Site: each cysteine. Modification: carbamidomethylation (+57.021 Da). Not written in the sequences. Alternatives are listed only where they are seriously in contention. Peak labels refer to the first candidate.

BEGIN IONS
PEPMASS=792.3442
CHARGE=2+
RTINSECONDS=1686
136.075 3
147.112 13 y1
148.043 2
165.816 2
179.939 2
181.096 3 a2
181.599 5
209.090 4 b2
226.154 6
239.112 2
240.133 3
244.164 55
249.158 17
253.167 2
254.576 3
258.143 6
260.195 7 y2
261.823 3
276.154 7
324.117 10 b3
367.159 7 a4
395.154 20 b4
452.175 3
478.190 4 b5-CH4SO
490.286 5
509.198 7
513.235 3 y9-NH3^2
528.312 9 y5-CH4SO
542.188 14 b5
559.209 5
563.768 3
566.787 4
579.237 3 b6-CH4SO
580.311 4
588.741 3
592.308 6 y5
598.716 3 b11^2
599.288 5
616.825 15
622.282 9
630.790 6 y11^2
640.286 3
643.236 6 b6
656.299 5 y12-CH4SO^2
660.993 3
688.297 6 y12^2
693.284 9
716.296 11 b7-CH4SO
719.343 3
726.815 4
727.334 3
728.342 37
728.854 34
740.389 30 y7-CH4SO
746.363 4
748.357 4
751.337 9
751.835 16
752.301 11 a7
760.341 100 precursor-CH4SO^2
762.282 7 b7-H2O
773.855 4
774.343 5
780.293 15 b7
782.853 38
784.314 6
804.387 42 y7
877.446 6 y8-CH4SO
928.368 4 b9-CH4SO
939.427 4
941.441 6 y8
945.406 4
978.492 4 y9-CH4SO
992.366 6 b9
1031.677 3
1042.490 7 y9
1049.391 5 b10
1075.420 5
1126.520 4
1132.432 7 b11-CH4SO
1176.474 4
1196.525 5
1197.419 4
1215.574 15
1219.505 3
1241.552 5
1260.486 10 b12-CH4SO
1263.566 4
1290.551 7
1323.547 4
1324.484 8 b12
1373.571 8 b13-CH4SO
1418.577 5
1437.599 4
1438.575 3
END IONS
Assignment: (pyro)-QPDAM(ox)THPDGM(ox)QIK
Reliability: very strong
Modifications: cyclisation to pyroglutamate on the N-terminus, oxidation on M5 and oxidation on M11; Molecular formula: C65H102N18O24S2; Theoretical neutral mass: 1582.6756 Da; Precursor mass error: -1.1 ppm; Matched intensity: 48%; Backbone bonds with an ion: 11 of 13; Neutral mass: 1582.674 Da; Order not fixed by the main ion series: Q1-P2, P8-D9

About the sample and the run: Digestion enzyme: trypsin. The mass spectrometer used was Orbitrap Fusion Lumos, with HCD as the fragmentation method.